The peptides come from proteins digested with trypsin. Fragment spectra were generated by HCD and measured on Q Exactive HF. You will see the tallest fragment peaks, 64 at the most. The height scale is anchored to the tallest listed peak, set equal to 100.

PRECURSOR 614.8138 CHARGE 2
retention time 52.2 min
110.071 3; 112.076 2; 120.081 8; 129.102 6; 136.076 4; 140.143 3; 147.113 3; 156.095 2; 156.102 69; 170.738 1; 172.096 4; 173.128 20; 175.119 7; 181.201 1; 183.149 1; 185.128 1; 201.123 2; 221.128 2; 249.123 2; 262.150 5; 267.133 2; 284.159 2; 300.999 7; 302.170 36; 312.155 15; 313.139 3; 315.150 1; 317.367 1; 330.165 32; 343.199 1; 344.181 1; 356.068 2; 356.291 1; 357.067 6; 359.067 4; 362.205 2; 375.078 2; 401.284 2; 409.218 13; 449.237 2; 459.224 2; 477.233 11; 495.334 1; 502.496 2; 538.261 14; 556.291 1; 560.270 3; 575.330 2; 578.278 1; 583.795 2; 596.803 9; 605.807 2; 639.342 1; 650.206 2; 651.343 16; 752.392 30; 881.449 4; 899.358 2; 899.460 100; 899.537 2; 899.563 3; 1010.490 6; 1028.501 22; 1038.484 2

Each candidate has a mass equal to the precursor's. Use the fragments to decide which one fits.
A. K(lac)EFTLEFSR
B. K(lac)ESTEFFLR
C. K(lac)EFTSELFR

K(lac)EFTLEFSR, listed as A. Per candidate, the matched b and y ions number 11 for A, 4 for B and 8 for C.

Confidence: 0.90
Assigned peaks:
ion	m/z
y7	899.460
a2	302.170
b2	330.165
y6	752.392
y8	1028.501
a1	173.128
y5	651.343
b2-H2O	312.155
y4	538.261
y3	409.218
b3	477.233
F immonium	120.081
y1	175.119
y8-H2O	1010.490
y2	262.150
y7-H2O	881.449
b4-H2O	560.270
b2-NH3	313.139
parent-H2O^2	605.807
internal-FT-CO	221.128
b3-H2O	459.224
internal-FT	249.123
a3	449.237
internal-FTL	362.205
b4	578.278
internal-TLE	344.181